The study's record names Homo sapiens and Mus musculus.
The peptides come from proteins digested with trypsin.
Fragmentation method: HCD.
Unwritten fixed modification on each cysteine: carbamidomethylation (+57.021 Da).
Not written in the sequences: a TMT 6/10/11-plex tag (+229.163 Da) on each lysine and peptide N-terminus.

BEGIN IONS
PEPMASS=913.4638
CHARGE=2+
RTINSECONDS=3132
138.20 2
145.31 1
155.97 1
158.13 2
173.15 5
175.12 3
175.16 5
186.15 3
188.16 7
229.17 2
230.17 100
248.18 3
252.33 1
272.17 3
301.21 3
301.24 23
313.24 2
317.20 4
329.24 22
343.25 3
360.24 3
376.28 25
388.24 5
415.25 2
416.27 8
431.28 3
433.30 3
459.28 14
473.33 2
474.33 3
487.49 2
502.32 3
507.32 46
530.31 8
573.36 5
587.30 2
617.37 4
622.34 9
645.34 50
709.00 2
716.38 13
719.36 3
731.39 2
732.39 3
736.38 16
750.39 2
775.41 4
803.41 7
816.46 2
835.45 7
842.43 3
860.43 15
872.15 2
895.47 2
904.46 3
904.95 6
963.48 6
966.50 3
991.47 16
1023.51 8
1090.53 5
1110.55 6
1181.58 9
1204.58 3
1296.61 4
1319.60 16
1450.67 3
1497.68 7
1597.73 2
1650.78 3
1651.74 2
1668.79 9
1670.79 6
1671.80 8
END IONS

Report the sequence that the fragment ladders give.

Precursor neutral mass is 1824.913 Da (m/z 913.4638, charge state 2+).

y ladder as read from the C-terminus, with water plus a proton (19.018) as the base:
y1 376.28: +357.26 = K(+229.16)
y2 507.32: +131.04 = M
y3 622.34: +115.02 = D
y4 736.38: +114.04 = N
y5 835.45: +99.07 = V
y6 966.50: +131.05 = M
y7 1023.51: +57.01 = G
y8 1110.55: +87.04 = S
y9 1181.58: +71.03 = A
y10 1296.61: +115.03 = D
y12 1497.68: +201.07 = a gap consistent with N + S
Delta mass, final y ion to intact peptide (MH+): 328.24 = V with the terminal +229.16

b series, N-terminal residue first, counted from a proton (1.007):
b1 329.24: +328.23 = V with the terminal +229.16
b2 416.27: +87.03 = S
b3 530.31: +114.04 = N
b4 645.34: +115.03 = D
b5 716.38: +71.04 = A
b6 803.41: +87.03 = S
b7 860.43: +57.02 = G
b8 991.47: +131.04 = M
b9 1090.53: +99.06 = V
b10 1204.58: +114.05 = N
b11 1319.60: +115.02 = D
Last b -> MH+ - H2O (whole peptide): 488.31 = a gap consistent with K(+229.16) + M

The matching peptide is VSNDASGMVNDMK; 1824.912 Da is its calculated mass.

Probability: 99%
Annotated peaks: 376.28 is y1 +K | 507.32 is y2 +M | 622.34 is y3 +D | 736.38 is y4 +N | 835.45 is y5 +V | 966.50 is y6 +M | 1023.51 is y7 +G | 1110.55 is y8 +S | 1181.58 is y9 +A | 1296.61 is y10 +D | 1497.68 is y12 +SN | 329.24 is b1 +V | 416.27 is b2 +S | 530.31 is b3 +N | 645.34 is b4 +D | 716.38 is b5 +A | 803.41 is b6 +S | 860.43 is b7 +G | 991.47 is b8 +M | 1090.53 is b9 +V | 1204.58 is b10 +N | 1319.60 is b11 +D | 719.36 is y4-NH3 | 842.43 is b7-H2O | 301.24 is a1 | 502.32 is a3 | 775.41 is a6 | 963.48 is a8 | 904.46 is precursor-H2O 2+ | 904.95 is precursor-NH3 2+ | 230.17 is tag ion